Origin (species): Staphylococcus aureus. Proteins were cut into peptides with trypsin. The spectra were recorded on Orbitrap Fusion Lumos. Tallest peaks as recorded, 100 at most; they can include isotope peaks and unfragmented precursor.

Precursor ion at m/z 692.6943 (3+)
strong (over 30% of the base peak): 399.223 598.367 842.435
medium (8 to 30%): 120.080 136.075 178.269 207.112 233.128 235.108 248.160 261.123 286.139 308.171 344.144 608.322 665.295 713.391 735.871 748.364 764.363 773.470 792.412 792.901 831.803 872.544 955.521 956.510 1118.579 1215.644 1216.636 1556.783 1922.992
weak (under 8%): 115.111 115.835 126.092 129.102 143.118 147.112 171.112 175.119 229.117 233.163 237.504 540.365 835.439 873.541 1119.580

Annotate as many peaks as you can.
{"175.119": "y1", "598.367": "y5", "713.391": "y6", "842.435": "y7", "955.521": "y8", "1118.579": "y9", "1215.644": "y10", "608.322": "y10(2+)", "235.108": "b2", "207.112": "a2", "143.118": "internal LG-CO", "171.112": "internal LG", "229.117": "internal LD", "233.128": "internal PY-CO", "261.123": "internal PY", "286.139": "internal DLG", "344.144": "internal LDD", "399.223": "internal DLGI", "136.075": "Imm-Y", "1119.580": "y9 isotope"}

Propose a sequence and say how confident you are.
AYLDDLGIPYIEDPNLVR, probability 0.99

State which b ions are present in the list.
b2.

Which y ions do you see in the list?
y1, y5, y6, y7, y8, y9 and y10.

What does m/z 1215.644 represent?
The peak at m/z 1215.644 is y10: the last 10 residues (PYIEDPNLVR), charge 1+.

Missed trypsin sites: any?
There are none.